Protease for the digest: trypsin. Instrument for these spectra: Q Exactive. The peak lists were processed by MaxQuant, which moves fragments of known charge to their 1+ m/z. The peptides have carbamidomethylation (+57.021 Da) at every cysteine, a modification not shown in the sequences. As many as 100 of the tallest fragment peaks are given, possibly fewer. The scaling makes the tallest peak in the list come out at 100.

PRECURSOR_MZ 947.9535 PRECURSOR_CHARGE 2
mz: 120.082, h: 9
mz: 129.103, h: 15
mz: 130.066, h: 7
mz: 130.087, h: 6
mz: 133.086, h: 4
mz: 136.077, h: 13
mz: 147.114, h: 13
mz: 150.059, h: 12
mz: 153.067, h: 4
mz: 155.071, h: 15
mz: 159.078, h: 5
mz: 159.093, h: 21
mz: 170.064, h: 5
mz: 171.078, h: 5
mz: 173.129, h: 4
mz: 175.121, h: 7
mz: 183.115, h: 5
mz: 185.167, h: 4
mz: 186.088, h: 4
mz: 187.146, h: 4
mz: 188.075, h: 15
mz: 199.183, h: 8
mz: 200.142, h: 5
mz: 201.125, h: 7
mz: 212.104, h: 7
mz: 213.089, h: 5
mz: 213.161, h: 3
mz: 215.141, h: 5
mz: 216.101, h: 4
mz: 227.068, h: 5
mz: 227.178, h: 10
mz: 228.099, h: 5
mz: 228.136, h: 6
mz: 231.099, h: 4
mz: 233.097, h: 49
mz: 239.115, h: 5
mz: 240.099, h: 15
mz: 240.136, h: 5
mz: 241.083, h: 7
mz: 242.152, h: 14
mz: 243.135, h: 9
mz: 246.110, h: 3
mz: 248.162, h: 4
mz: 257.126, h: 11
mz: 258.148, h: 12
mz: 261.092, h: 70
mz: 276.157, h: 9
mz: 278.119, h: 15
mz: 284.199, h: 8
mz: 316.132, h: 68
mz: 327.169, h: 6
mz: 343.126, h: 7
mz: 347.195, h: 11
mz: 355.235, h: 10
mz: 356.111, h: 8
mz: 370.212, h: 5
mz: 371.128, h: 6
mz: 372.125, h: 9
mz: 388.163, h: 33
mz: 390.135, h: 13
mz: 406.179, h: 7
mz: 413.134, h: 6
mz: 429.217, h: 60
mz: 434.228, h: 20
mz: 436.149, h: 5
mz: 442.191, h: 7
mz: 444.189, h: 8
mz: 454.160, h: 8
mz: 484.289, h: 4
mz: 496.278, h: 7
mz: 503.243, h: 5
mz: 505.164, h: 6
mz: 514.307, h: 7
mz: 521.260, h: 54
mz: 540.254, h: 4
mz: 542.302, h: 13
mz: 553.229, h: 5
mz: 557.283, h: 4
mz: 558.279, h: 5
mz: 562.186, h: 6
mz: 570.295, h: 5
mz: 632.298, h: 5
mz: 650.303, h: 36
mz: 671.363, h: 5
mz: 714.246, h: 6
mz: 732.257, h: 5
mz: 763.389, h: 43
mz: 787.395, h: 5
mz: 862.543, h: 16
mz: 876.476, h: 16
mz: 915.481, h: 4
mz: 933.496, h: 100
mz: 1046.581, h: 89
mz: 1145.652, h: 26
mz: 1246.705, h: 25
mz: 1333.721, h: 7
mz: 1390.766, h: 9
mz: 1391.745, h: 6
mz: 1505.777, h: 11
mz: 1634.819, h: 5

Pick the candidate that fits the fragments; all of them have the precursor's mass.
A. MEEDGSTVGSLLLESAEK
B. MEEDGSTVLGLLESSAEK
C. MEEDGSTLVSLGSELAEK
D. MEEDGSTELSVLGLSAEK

B. The counts of b and y ions that match are 15 for A, 20 for B, 14 for C and 14 for D.

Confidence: 0.99
Assigned peaks:
* 933.496 = y(9)+
* 1046.581 = y(10)+
* 261.092 = b(2)+
* 521.260 = y(5)+
* 233.097 = a(2)+
* 763.389 = y(7)+
* 650.303 = y(6)+
* 1145.652 = y(11)+
* 1246.705 = y(12)+
* 434.228 = y(4)+
* 876.476 = y(8)+
* 129.103 = y(1)-H2O+
* 147.114 = y(1)+
* 390.135 = b(3)+
* 258.148 = y(2)-H2O+
* 1505.777 = y(15)+
* 347.195 = y(3)+
* 227.178 = internal LL
* 1390.766 = y(14)+
* 372.125 = b(3)-H2O+
* 243.135 = internal LE
* 276.157 = y(2)+
* 284.199 = internal LGL
* 199.183 = internal LL-CO
* 1333.721 = y(13)+
* 201.125 = internal TV
* 130.087 = y(1)-NH3+
* 505.164 = b(4)+
* 562.186 = b(5)+
* 732.257 = b(7)-H2O+
* 228.099 = internal GST-H2O
* 632.298 = y(6)-H2O+
* 183.115 = internal TV-H2O
* 1634.819 = y(16)+
* 159.078 = internal SA
* 503.243 = y(5)-H2O+
* 215.141 = internal LE-CO
* 173.129 = internal TV-CO
* 915.481 = y(9)-H2O+
* 185.167 = internal VL-CO
* 246.110 = internal GST
* 213.161 = internal VL